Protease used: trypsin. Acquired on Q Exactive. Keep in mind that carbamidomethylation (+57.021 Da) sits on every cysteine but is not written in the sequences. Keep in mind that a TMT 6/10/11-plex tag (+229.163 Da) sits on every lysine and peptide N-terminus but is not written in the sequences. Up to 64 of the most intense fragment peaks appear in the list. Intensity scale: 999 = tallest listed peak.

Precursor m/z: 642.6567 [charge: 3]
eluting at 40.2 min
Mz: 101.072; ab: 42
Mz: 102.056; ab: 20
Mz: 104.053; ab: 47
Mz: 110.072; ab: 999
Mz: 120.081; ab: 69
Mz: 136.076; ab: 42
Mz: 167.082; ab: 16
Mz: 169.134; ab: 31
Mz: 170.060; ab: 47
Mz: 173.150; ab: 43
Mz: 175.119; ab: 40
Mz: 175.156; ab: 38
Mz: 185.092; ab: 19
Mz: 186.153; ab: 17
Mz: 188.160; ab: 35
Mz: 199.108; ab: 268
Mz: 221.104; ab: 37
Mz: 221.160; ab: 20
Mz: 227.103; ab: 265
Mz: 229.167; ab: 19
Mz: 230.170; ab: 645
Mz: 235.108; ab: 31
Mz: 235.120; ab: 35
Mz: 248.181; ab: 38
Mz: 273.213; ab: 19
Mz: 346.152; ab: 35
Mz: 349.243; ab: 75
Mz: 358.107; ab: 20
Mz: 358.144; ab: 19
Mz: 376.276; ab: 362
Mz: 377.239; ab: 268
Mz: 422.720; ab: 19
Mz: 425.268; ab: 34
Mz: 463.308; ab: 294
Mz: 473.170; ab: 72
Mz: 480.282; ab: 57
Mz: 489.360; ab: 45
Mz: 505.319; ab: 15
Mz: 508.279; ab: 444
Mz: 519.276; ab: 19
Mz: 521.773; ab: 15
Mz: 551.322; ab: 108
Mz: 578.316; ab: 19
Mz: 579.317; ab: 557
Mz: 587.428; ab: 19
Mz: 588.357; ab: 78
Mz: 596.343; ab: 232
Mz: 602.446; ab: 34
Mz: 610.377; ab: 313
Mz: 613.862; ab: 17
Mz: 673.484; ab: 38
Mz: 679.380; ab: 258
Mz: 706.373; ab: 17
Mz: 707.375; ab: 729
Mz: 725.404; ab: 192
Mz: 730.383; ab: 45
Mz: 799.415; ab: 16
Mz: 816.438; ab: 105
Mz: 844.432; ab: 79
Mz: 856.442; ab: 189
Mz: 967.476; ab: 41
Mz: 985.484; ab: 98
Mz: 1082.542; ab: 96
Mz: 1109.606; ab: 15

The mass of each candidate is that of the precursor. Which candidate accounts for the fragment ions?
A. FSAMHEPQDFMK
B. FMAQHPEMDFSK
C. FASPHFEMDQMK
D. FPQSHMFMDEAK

Option B. Totals of matched b and y ions: 2 for A, 13 for B, 2 for C and 2 for D.

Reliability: confident, 99%
Annotation:
110.07  imm. H
707.38  b4
230.17  intact tag
579.32  b3
508.28  b2
376.28  y1
610.38  y3
463.31  y2
377.24  b1
199.11  internal-PE-CO
227.10  internal-PE
679.38  a4
725.40  y4
856.44  y5
551.32  a3
816.44  a5
985.48  y6
1082.54  y7
844.43  b5
349.24  a1
473.17  internal-PEMD
120.08  imm. F
480.28  a2
104.05  imm. M
101.07  imm. Q
967.48  y6-H2O
235.12  internal-HP
235.11  internal-FS
102.06  imm. E
422.72  b5++
358.14  internal-PEM